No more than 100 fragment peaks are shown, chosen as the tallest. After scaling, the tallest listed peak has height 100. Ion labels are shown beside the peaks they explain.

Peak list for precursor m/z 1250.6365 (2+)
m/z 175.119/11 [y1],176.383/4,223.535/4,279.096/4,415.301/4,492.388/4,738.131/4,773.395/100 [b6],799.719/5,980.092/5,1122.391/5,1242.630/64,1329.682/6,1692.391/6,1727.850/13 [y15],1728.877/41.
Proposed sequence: RIWTTDQLNAELYIMGSYGLR
Probability: 0.60

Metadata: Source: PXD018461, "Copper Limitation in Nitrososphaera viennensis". The sample comes from Nitrososphaera viennensis EN76. Sample conditions: strain: EN76; material: cells; treatment: copper limitation (TETA chelator); time: 13 days; extract: TRIzol protein extract. Proteins were digested with trypsin. Data acquired on Q Exactive Plus. The peak lists were processed by MaxQuant, which moves fragments of known charge to their 1+ m/z.